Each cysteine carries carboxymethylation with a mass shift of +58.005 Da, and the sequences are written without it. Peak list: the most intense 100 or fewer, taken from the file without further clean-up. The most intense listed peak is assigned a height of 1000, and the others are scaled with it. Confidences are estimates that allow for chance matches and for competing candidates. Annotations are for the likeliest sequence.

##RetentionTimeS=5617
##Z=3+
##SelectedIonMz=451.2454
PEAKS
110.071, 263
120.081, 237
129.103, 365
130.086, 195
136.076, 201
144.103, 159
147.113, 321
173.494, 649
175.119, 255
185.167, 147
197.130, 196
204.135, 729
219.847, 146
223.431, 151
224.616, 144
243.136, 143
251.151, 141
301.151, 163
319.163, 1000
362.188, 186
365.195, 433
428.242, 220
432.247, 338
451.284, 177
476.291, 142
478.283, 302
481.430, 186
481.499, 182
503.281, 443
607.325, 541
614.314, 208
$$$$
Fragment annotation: 110.071: imm H | 129.103: y1-H2O+ | 130.086: y1-NH3+ | 147.113: y1+ | 204.135: y2+ | 243.136: int LE | 251.151: int LH | 301.151: y3-H2O+ | 319.163: y3+ | 365.195: b3+ | 432.247: y4+ | 478.283: b4+ | 503.281: y5+ | 607.325: b5+ | 614.314: y6-H2O+
Plausible peptides:
#1 NLHLELEALN[Deamidated]GK: secure, 99%
Elemental formula: C59H98N16O20
Monoisotopic mass: 1350.7143 Da
Error: +0.0 ppm
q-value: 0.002
Protein match: Intersectin-2 (ITSN2, Q9NZM3)
Location: 490-501
Organism: Homo sapiens

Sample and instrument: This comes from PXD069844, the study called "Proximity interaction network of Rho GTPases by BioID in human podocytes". Sample from Homo sapiens. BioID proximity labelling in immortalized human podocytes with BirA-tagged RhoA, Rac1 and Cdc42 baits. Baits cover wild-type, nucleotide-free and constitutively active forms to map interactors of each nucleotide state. Sample conditions: material: immortalized podocytes, streptavidin pulldown; treatment: BioID bait Rac1; genotype: wild type. Proteins were cut into peptides with trypsin. Mass spectrometer used: Orbitrap Fusion.